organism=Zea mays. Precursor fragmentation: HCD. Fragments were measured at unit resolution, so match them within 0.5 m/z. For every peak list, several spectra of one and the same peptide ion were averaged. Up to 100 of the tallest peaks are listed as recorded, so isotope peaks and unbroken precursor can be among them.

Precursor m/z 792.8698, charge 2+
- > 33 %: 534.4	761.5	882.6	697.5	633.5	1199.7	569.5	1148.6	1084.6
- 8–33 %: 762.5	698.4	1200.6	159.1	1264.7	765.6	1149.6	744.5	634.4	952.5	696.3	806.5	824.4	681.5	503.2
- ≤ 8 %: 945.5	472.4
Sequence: TGYDDSGQQVVM[+15.9949]LR
Match confidence: 90%
PTMs: oxidation on M12; Molecular formula: C65H105N19O25S; Monoisotopic mass: 1583.7250 Da; Explained intensity: 53%; Stretches of unproven order: T1-G2, Y3-D4, D5-G7, V11-R14
What each peak is:
b2	159.1
y4	534.4
y5	633.5
y5 13C	634.4
b7	696.3
y6-NH3	744.5
y6	761.5
y6 13C	762.5
b8-H2O	806.5
b8	824.4
b9	952.5
y10	1148.6
y10 13C	1149.6